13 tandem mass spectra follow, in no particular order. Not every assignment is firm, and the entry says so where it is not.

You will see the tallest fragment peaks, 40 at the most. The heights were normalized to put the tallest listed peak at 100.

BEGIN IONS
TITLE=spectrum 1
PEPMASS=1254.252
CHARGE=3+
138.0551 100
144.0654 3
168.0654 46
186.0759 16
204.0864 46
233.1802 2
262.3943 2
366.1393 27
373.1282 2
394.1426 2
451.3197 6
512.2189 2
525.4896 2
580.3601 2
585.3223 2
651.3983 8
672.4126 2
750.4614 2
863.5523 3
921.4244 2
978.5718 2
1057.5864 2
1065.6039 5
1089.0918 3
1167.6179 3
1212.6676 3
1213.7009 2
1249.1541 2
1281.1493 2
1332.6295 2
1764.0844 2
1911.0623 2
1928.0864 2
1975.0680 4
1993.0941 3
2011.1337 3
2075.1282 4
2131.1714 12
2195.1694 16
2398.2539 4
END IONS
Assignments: 451.3197: y1+, 580.3601: y2+, 651.3983: y3+, 750.4614: y4+, 863.5523: y5+, 978.5718: y6+, 1065.6039: y7+, 1212.6676: y8+, 138.0551: ox HexNAc fragment, 144.0654: ox HexNAc fragment, 168.0654: ox HexNAc-2H2O, 186.0759: ox HexNAc-H2O, 204.0864: ox HexNAc, 366.1393: ox HexHexNAc, 2195.1694: Y1+, 2398.2539: Y2+
Peptide: [TMTpro]-NM[Oxidation]TLFSDLVAEK[TMTpro], glycosylated (about 1769 Da of glycan, composition uncertain)
Estimated confidence: 90%
Neutral mass: 3759.734 Da

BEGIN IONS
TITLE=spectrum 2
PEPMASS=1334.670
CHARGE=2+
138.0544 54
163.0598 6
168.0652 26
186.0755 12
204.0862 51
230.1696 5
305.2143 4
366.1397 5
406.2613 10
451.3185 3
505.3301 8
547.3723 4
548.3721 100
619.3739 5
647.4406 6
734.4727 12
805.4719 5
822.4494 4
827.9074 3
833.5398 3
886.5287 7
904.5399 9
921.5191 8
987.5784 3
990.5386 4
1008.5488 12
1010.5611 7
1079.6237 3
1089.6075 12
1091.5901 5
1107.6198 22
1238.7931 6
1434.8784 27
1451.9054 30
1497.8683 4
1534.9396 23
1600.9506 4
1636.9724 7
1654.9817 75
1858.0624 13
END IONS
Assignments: 451.3185: y1+, 548.3721: y2+, 647.4406: y3+, 734.4727: y4+, 833.5398: y5+, 406.2613: b1+, 505.3301: b2+, 619.3739: b3+, 805.4719: b5+, 904.5399: b6+, 886.5287: b6-H2O+, 138.0544: ox HexNAc fragment, 168.0652: ox HexNAc-2H2O, 186.0755: ox HexNAc-H2O, 204.0862: ox HexNAc, 366.1397: ox HexHexNAc, 1010.5611: Y3++, 1091.5901: Y4++, 1451.9054: Y0+, 1654.9817: Y1+, 1858.0624: Y2+, 305.2143: cleaved tag
Peptide: [TMTpro]-TVN[Glycan:HexNAc2Hex5]VSVPK[TMTpro]
Estimated confidence: 90%
Species: Mus musculus
Neutral mass: 2667.325 Da

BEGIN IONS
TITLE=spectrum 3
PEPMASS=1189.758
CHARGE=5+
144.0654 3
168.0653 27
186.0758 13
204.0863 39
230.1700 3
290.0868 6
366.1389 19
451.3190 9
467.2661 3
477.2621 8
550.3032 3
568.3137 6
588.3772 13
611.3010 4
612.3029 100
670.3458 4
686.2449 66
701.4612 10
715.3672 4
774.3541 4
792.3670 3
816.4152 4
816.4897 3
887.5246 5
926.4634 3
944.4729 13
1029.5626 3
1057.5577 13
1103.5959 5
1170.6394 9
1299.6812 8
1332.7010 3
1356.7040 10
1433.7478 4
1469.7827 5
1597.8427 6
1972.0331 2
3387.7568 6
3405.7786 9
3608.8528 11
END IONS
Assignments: nothing assigned
Peptide: not identified
Neutral mass: 5943.754 Da

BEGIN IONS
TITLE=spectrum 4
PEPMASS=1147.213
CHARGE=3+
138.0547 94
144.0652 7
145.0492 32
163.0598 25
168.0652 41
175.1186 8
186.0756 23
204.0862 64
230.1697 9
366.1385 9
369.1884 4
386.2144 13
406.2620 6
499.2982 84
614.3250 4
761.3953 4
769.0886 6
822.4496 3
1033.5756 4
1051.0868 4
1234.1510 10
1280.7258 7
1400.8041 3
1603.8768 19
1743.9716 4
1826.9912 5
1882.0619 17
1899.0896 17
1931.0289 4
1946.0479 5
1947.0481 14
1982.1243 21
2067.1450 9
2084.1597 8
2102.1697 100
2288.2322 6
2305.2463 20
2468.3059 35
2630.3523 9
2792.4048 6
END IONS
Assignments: 175.1186: y1+, 386.2144: y3+, 499.2982: y4+, 614.3250: y5+, 761.3953: y6+, 1280.7258: y8+, 406.2620: b1+, 1400.8041: b7+, 369.1884: y3-NH3+, 138.0547: ox HexNAc fragment, 144.0652: ox HexNAc fragment, 168.0652: ox HexNAc-2H2O, 186.0756: ox HexNAc-H2O, 204.0862: ox HexNAc, 366.1385: ox HexHexNAc, 769.0886: Y2+++, 1234.1510: Y3++, 1899.0896: Y0+, 2102.1697: Y1+, 2305.2463: Y2+
Peptide: [TMTpro]-TN[Glycan:HexNAc2Hex7]VSK[TMTpro]FDLPNR
Estimated confidence: 90%
Species: Mus musculus
Neutral mass: 3438.617 Da

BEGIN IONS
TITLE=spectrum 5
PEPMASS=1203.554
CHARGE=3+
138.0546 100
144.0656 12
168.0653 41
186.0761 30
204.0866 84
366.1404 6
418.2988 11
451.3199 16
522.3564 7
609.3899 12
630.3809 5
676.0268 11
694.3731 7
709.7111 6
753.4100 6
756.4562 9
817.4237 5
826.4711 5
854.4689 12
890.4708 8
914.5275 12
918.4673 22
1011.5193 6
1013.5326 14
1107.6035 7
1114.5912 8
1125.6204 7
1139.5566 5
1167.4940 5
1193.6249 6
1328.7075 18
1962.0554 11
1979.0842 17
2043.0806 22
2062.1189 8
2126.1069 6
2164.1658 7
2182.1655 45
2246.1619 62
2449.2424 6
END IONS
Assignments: 451.3199: y1+, 522.3564: y2+, 609.3899: y3+, 756.4562: y4+, 914.5275: y6+, 1125.6204: y8+, 418.2988: b1+, 694.3731: b3+, 918.4673: b5+, 1107.6035: y8-H2O+, 630.3809: b3-CH4SO+, 854.4689: b5-CH4SO+, 890.4708: a5+, 138.0546: ox HexNAc fragment, 144.0656: ox HexNAc fragment, 168.0653: ox HexNAc-2H2O, 186.0761: ox HexNAc-H2O, 204.0866: ox HexNAc, 366.1404: ox HexHexNAc, 2043.0806: Y0+, 2246.1619: Y1+, 2449.2424: Y2+
Peptide: [TMTpro]-IM[Oxidation]ESHPNGTFSAK[TMTpro] plus an N-glycan near 1566 Da; its composition is open
Estimated confidence: 90%
Neutral mass: 3607.640 Da

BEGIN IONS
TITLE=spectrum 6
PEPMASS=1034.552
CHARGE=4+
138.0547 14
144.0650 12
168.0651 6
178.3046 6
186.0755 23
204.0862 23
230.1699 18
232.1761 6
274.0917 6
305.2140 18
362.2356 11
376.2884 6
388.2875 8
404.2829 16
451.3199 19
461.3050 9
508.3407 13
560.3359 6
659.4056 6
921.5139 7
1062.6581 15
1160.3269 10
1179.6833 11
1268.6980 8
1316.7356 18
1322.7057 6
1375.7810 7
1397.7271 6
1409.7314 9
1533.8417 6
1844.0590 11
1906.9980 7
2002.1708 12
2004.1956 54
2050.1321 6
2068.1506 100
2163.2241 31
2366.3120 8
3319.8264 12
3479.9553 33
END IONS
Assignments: nothing assigned
Peptide: unassigned
Neutral mass: 4134.179 Da

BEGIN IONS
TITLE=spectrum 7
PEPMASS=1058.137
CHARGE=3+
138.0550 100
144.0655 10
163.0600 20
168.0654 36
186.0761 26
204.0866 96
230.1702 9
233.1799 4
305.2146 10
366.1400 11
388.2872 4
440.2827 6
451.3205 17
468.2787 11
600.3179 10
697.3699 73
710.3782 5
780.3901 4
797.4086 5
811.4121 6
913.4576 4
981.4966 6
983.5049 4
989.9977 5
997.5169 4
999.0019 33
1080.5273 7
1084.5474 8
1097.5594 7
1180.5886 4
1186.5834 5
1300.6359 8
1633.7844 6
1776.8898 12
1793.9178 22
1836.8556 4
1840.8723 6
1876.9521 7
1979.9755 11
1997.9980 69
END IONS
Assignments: 451.3205: y1+, 600.3179: y2+, 697.3699: y3+, 811.4121: y4+, 997.5169: y6+, 1084.5474: y7+, 468.2787: b1+, 710.3782: b3+, 797.4086: b4+, 983.5049: b6+, 1097.5594: b7+, 780.3901: b4-NH3+, 1080.5273: b7-NH3+, 440.2827: a1+, 138.0550: ox HexNAc fragment, 144.0655: ox HexNAc fragment, 168.0654: ox HexNAc-2H2O, 186.0761: ox HexNAc-H2O, 204.0866: ox HexNAc, 366.1400: ox HexHexNAc, 999.0019: Y1++, 1793.9178: Y0+, 305.2146: cleaved tag
Peptide: [+304.2071]-YN[+1378.4757]QSVSNPC[+45.9877]K[+304.2071]
Estimated confidence: 90%
Species: Mus musculus
Neutral mass: 3171.389 Da

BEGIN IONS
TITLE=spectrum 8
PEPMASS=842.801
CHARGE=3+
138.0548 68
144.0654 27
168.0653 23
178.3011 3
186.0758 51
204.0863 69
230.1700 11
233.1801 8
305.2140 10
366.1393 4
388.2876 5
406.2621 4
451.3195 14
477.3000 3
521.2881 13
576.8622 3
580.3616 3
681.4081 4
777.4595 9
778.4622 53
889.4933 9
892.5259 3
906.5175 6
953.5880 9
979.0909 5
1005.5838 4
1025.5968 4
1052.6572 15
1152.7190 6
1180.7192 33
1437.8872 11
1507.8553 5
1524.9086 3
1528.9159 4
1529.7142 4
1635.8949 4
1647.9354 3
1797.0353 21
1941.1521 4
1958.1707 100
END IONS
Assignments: 451.3195: y1+, 580.3616: y2+, 681.4081: y3+, 778.4622: y4+, 906.5175: y5+, 1005.5838: y6+, 1437.8872: y7+, 406.2621: b1+, 521.2881: b2+, 953.5880: b3+, 477.3000: b3++, 1052.6572: b4+, 1180.7192: b5+, 1507.8553: b8+, 889.4933: y5-NH3+, 1152.7190: a5+, 138.0548: ox HexNAc fragment, 144.0654: ox HexNAc fragment, 168.0653: ox HexNAc-2H2O, 186.0758: ox HexNAc-H2O, 204.0863: ox HexNAc, 366.1393: ox HexHexNAc, 1958.1707: Y0+, 305.2140: cleaved tag
Peptide: [TMTpro]-TDK[TMTpro]VQPTEK[TMTpro], carrying O-linked sugar of composition HexNAc2Hex1 (+568.212 Da) at an undetermined site
Estimated confidence: 90%
Neutral mass: 2525.381 Da

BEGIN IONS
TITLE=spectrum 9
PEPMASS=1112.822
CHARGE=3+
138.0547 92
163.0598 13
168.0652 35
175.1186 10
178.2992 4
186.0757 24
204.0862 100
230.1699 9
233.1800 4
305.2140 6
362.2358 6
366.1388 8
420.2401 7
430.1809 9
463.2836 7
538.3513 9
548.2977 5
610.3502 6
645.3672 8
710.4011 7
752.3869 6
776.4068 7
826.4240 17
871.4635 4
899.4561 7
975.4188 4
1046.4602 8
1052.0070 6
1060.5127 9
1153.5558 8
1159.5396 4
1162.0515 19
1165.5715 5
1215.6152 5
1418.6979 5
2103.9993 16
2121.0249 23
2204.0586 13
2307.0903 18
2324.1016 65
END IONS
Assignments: 175.1186: y1+, 645.3672: y5+, 776.4068: y6+, 362.2358: b1+, 463.2836: b2+, 610.3502: b3+, 826.4240: b5+, 975.4188: b6+, 1046.4602: b7+, 1159.5396: b8+, 138.0547: ox HexNAc fragment, 168.0652: ox HexNAc-2H2O, 186.0757: ox HexNAc-H2O, 204.0862: ox HexNAc, 366.1388: ox HexHexNAc, 1060.5127: Y0++, 1162.0515: Y1++, 305.2140: cleaved tag
Peptide: [+304.2071]-GTFTDC[+45.9877]ALAN[+1216.4229]MTQQIR
Estimated confidence: 90%
Species: Mus musculus
Neutral mass: 3335.444 Da

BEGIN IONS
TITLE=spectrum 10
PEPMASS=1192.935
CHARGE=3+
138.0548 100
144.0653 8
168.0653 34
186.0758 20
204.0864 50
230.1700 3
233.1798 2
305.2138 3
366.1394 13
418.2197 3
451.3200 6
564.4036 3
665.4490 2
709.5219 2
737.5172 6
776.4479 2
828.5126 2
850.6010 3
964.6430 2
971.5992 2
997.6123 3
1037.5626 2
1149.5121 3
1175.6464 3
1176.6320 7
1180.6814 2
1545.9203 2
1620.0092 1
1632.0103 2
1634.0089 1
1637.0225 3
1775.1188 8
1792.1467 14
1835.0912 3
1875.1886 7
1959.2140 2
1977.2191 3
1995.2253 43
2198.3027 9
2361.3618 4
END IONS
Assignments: 451.3200: y1+, 564.4036: y2+, 665.4490: y3+, 828.5126: y4+, 737.5172: b1+, 850.6010: b2+, 964.6430: b3+, 709.5219: a1+, 138.0548: ox HexNAc fragment, 144.0653: ox HexNAc fragment, 168.0653: ox HexNAc-2H2O, 186.0758: ox HexNAc-H2O, 204.0864: ox HexNAc, 366.1394: ox HexHexNAc, 1180.6814: Y3++, 1792.1467: Y0+, 1995.2253: Y1+, 2198.3027: Y2+, 305.2138: cleaved tag
Peptide: [TMTpro]-K[TMTpro]LN[Glycan:HexNAc4Hex6]YTLK[TMTpro]
Estimated confidence: 90%
Species: Mus musculus
Neutral mass: 3575.783 Da

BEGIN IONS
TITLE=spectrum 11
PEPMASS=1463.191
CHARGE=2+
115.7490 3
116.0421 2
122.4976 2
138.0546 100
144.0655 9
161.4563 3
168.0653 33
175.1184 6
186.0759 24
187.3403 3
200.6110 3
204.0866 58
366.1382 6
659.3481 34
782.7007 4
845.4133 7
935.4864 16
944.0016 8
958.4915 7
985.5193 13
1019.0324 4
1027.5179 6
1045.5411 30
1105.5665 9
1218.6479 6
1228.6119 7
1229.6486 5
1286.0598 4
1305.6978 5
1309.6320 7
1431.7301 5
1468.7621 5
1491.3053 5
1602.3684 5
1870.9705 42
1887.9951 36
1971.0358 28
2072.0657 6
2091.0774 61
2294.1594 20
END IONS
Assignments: 175.1184: y1+, 659.3481: y5+, 845.4133: y7+, 958.4915: y8+, 1105.5665: y9+, 1218.6479: y10+, 1305.6978: y11+, 1468.7621: y12+, 138.0546: ox HexNAc fragment, 144.0655: ox HexNAc fragment, 168.0653: ox HexNAc-2H2O, 186.0759: ox HexNAc-H2O, 204.0866: ox HexNAc, 366.1382: ox HexHexNAc, 944.0016: Y0++, 1045.5411: Y1++
Peptide: [TMTpro]-NYSIFLADINQER carrying about 1038 Da of N-glycan of unsettled composition
Estimated confidence: 90%
Neutral mass: 2924.367 Da

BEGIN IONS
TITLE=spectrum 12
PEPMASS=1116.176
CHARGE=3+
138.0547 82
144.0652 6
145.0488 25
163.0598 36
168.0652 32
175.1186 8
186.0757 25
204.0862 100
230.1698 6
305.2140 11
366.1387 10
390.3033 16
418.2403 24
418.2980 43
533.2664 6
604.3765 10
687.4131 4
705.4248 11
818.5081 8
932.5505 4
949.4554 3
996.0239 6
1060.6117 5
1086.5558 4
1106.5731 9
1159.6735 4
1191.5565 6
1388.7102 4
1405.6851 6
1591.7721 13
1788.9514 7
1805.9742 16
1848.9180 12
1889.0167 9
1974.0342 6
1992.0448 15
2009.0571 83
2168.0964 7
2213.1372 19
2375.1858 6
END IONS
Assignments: 175.1186: y1+, 418.2403: y4+, 533.2664: y5+, 418.2980: b1+, 604.3765: b2+, 705.4248: b3+, 818.5081: b4+, 932.5505: b5+, 1060.6117: b6+, 1159.6735: b7+, 687.4131: b3-H2O+, 390.3033: a1+, 138.0547: ox HexNAc fragment, 144.0652: ox HexNAc fragment, 168.0652: ox HexNAc-2H2O, 186.0757: ox HexNAc-H2O, 204.0862: ox HexNAc, 366.1387: ox HexHexNAc, 1106.5731: Y2++, 1805.9742: Y0+, 2009.0571: Y1+, 305.2140: cleaved tag
Peptide: [TMTpro]-IWTLNQVN[Glycan:HexNAc2Hex7]DTAAR
Estimated confidence: 90%
Species: Mus musculus
Neutral mass: 3345.506 Da

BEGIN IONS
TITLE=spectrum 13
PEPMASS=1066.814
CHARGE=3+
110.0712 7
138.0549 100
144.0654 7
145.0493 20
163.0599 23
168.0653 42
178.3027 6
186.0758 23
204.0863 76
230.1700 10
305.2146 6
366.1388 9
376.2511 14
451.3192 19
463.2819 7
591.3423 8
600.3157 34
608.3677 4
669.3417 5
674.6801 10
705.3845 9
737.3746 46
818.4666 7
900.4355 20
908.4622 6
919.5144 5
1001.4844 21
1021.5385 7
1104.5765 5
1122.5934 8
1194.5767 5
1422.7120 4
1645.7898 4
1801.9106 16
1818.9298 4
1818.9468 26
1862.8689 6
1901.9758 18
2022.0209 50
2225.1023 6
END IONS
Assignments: 451.3192: y1+, 600.3157: y2+, 737.3746: y3+, 900.4355: y4+, 1001.4844: y5+, 376.2511: b1+, 463.2819: b2+, 591.3423: b3+, 705.3845: b4+, 818.4666: b5+, 919.5144: b6+, 138.0549: ox HexNAc fragment, 144.0654: ox HexNAc fragment, 168.0653: ox HexNAc-2H2O, 186.0758: ox HexNAc-H2O, 204.0863: ox HexNAc, 366.1388: ox HexHexNAc, 674.6801: Y1+++, 1818.9468: Y0+, 2022.0209: Y1+, 2225.1023: Y2+, 110.0712: imm(H), 305.2146: cleaved tag
Peptide: [+304.2071]-ASQN[+1378.4757]ITYHC[+45.9877]K[+304.2071] selected as M+1
Estimated confidence: 90%
Neutral mass: 3197.420 Da (M+1 peak)

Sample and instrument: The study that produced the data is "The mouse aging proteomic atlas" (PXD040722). Sample species: Mus musculus. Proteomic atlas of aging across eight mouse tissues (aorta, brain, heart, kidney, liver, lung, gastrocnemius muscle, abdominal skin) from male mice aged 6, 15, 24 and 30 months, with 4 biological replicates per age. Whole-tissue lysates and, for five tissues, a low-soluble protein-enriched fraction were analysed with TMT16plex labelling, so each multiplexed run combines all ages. Protease for the digest: trypsin. Recorded on Orbitrap Fusion Lumos.